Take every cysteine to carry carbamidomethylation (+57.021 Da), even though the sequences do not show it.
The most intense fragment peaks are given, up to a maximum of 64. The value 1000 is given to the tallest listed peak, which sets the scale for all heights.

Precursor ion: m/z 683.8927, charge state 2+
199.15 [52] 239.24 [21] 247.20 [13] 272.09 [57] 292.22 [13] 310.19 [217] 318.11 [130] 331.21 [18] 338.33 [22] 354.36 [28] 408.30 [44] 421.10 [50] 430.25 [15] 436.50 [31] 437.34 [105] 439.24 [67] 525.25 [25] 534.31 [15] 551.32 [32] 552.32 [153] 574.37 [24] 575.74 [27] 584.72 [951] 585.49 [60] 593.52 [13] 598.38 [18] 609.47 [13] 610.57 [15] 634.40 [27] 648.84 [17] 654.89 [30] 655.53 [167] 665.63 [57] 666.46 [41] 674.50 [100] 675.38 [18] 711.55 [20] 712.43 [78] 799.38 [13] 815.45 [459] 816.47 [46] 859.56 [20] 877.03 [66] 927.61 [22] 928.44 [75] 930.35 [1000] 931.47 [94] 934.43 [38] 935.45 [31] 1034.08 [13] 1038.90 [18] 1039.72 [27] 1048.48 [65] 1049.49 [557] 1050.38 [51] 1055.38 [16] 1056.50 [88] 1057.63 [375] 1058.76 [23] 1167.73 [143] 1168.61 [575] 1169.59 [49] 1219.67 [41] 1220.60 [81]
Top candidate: not identified
Observed mass: 1365.771 Da

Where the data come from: Sample origin: Saccharomyces cerevisiae. Recorded for this sample: run type: fraction series; material: daughter cells; time: one synchronized cell cycle from virgin G1 cells; fraction: 4. Proteins were digested with trypsin. Instrument: LTQ Orbitrap. Fragments were measured at unit resolution, so match them within 0.5 m/z.